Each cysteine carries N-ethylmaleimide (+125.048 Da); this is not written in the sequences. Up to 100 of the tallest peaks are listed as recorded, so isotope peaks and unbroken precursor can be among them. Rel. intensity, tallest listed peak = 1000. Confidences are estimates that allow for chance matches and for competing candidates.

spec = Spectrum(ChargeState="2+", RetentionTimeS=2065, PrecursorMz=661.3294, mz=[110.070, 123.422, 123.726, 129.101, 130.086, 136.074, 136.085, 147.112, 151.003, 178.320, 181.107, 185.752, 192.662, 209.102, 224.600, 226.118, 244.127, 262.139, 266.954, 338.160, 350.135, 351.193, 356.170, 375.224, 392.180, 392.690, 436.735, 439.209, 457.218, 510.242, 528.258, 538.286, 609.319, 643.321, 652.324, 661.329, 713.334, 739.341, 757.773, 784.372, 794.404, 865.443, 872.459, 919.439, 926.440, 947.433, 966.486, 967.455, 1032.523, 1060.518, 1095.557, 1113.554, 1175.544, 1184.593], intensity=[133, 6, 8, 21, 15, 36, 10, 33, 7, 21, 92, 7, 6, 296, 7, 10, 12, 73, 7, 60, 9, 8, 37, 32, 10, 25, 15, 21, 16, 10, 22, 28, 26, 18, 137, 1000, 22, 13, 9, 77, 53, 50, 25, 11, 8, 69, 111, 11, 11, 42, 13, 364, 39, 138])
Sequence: HAFTAGQAYLDK
Chance of being right: 0.50
Alternatives: HAFTAGQAYIDK, 0.50
These differ only by I and L, which have the same mass.
Measured neutral mass: 1320.644 Da
Ions assigned under the best match:
110.070	H immonium
129.101	y1-H2O
130.086	y1-NH3
136.074	Y immonium
147.112	y1
181.107	a2
209.102	b2
244.127	y2-H2O
262.139	y2
338.160	b3-H2O
356.170	b3
375.224	y3
392.180	int YLD
392.690	b8++
439.209	b4-H2O
457.218	b4
510.242	b5-H2O
528.258	b5
538.286	y4
609.319	y5
652.324	p-H2O++
661.329	p++
713.334	b7
784.372	b8
794.404	y7
865.443	y8
919.439	a9
947.433	b9
966.486	y9
1032.523	a10
1060.518	b10
1113.554	y10
1175.544	b11
1184.593	y11

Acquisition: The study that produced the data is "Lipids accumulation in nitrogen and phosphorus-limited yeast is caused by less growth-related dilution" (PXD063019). Species listed for the study: Yarrowia lipolytica and Rhodotorula toruloides. Sample conditions: strain: IFO0880; material: cells; method: label-free data-dependent acquisition, Orbitrap Fusion Lumos. Digestion was done with trypsin. The fragmentation method was HCD.